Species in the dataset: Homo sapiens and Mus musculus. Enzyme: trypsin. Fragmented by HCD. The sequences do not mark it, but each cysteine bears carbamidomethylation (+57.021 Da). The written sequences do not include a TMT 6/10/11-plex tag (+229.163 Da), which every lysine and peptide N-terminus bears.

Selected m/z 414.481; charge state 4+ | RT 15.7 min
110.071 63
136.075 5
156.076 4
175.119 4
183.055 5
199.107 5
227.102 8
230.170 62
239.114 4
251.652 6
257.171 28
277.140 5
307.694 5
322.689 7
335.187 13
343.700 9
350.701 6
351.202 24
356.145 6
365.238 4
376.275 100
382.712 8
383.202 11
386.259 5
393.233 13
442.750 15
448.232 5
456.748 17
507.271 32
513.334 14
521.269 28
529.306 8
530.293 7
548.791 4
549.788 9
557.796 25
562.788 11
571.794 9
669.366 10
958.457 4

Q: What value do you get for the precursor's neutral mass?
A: The value is 1653.895 Da, the product of (m/z − 1.00728) and 4.

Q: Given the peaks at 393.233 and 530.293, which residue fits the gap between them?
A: The gap comes to 137.060. The residue that fits is histidine (H), residue mass 137.059.

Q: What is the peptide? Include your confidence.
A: YHRPEETHK
Certainty: near certain

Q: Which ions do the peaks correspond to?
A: 376.275: y1; 110.071: immonium H; 230.170: whole tag; 257.171: y2++; 521.269: b6++; 456.748: b5++; 513.334: y2; 335.187: b3-NH3++; 393.233: b1; 383.202: internal RPE; 562.788: b7-H2O++; 669.366: b3-NH3; 571.794: b7++; 343.700: b3++; 227.102: internal PE; 530.293: b2; 356.145: internal PEE; 199.107: internal PE-CO; 448.232: b5-NH3++; 136.075: immonium Y; 307.694: y3++; 365.238: a1; 239.114: internal TH

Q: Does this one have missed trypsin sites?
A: None present.

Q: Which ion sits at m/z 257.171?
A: The annotation at m/z 257.171 is y2++, which stands for the last 2 residues (HK), charge 2+.

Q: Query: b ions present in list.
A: b1, b2, b3, b5, b6 and b7.

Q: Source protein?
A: Cell division cycle and apoptosis regulator protein 1 (CCAR1, Q8IX12, Homo sapiens), residues 550 to 558 (other genes whose proteins hold it: 1).